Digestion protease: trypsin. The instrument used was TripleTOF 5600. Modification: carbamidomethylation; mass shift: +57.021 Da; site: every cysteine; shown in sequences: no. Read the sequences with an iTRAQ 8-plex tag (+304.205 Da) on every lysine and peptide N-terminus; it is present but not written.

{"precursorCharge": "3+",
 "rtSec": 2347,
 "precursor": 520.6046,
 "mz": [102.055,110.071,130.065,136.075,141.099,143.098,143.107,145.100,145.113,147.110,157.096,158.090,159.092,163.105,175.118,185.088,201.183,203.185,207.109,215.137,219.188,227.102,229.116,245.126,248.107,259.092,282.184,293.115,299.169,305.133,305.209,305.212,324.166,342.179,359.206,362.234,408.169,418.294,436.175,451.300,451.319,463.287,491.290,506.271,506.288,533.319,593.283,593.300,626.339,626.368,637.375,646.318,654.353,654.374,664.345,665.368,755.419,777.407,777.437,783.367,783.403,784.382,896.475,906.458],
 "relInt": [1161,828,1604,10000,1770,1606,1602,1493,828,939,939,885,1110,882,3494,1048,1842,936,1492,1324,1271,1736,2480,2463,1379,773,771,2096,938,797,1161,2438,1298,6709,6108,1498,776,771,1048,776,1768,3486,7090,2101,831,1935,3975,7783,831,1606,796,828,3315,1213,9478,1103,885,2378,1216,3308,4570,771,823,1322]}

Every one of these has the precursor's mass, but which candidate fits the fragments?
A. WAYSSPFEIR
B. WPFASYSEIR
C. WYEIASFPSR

WYEIASFPSR (C). b and y ions matched to peaks: 2 for A, 2 for B and 11 for C.

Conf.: high, 99%
Peak labels: imm(E) = 102.055, imm(Y) = 136.075, internal-PS-CO = 157.096, y1-NH3 = 158.090, imm(W) = 159.092, y1 = 175.118, internal-PS = 185.088, y2-NH3 = 245.126, internal-YE = 293.115, whole tag = 305.212, y6-NH3++ = 324.166, y3-NH3 = 342.179, y3 = 359.206, a1 = 463.287, b1 = 491.290, y4 = 506.271, y5 = 593.300, a2 = 626.368, y6-H2O = 646.318, b2 = 654.353, y6 = 664.345, a3 = 755.419, y7 = 777.437, b3 = 783.403, b4 = 896.475, y8 = 906.458